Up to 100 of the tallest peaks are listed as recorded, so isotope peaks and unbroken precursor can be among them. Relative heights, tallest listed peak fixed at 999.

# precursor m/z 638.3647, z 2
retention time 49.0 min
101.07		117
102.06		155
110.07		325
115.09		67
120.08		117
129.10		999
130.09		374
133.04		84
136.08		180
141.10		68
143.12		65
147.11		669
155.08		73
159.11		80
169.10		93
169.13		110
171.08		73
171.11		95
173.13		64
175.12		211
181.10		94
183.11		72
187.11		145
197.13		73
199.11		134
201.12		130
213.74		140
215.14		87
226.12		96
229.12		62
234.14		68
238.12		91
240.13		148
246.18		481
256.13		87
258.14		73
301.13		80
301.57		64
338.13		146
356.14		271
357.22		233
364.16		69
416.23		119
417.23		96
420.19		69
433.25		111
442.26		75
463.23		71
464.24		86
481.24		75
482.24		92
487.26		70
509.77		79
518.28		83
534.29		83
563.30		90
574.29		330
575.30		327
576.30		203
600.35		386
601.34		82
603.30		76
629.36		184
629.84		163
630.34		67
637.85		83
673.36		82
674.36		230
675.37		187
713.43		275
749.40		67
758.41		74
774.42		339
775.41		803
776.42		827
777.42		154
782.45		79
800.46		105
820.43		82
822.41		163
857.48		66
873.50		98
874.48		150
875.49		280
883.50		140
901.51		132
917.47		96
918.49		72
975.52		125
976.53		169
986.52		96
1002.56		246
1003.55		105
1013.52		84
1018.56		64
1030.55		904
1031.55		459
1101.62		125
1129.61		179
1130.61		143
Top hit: RGTTAILSTEVK [almost certain, 99%]
Calculated monoisotopic mass: 1274.7194 Da | Precursor mass error: -3.6 ppm | Matched intensity: 40% | Bonds covered: 8 of 11 | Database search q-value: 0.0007 | Neutral mass: 1274.715 Da | Residues the ladder does not order: R1-T4
Marked peaks: 129.10: y1-H2O | 1030.55: b10 | 147.11: y1 | 246.18: y2 | 1031.55: b10 M+1 | 600.35: b6 | 130.09: y1-NH3 | 713.43: b7 | 1002.56: a10 | 357.22: b7²⁺ | 629.36: parent-H2O²⁺ | 1129.61: b11 | 102.06: immonium E | 1130.61: b11 M+1 | 883.50: b9-H2O | 901.51: b9 | 1101.62: y11-H2O | 416.23: b4 | 1003.55: a10 M+1 | 800.46: b8 | 563.30: y5 | 1013.52: b10-NH3 | 782.45: b8-H2O | 442.26: b9-H2O²⁺ | 487.26: b5

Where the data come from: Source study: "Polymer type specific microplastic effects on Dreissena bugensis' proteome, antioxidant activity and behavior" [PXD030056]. organism=Dreissena rostriformis bugensis. Conditions of this sample: material: digestive gland. Digestion of the proteins employed trypsin. Spectra were acquired on Q Exactive HF-X.